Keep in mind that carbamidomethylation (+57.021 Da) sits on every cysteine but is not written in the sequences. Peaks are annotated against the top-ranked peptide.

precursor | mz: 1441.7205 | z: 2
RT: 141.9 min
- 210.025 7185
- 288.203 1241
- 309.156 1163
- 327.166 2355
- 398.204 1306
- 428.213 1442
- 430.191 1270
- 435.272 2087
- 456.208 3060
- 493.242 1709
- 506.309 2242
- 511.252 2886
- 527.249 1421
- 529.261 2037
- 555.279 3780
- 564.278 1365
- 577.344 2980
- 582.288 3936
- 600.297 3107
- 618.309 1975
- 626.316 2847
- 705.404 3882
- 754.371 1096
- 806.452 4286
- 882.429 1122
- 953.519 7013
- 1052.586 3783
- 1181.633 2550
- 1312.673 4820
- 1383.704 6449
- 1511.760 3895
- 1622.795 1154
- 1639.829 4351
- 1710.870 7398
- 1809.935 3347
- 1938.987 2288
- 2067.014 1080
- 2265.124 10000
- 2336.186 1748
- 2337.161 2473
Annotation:
- 288.203: y2
- 435.272: y3
- 506.309: y4
- 577.344: y5
- 705.404: y7
- 806.452: y8
- 953.519: y9
- 1052.586: y10
- 1181.633: y11
- 1312.673: y12
- 1383.704: y13
- 1511.760: y14
- 1639.829: y15
- 1710.870: y16
- 1809.935: y17
- 1938.987: y18
- 2067.014: y19
- 2265.124: y21
- 2336.186: y22
- 618.309: b7
- 1622.795: y15-NH3
- 430.191: b5-H2O
- 529.261: b6-H2O
- 600.297: b7-H2O
- 309.156: PTQ-H2O internal
- 327.166: PTQ internal
- 398.204: APTQ internal
- 428.213: QEVA internal
- 456.208: PTQE internal
- 555.279: PTQEV internal
- 626.316: PTQEVA internal
Peptide: TTTGSVAPTQEVAQQAMEVFTGAAAFLR (0.99)
PTMs: none
Chemical formula: C125H200N34O42S
Precursor error: -0.5 ppm
Matched intensity: 81%
Bonds covered: 19 of 27
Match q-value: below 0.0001
Protein: Uncharacterized protein (LtaPh_1504100, A0A640KC04)
Position in protein: 494-521
Species: Leishmania tarentolae
Precursor neutral mass: 2881.426 Da

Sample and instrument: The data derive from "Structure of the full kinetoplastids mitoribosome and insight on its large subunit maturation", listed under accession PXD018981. Species in the dataset: Leishmania tarentolae and Trypanosoma cruzi cruzi. Protease used: trypsin. Instrument: Q Exactive.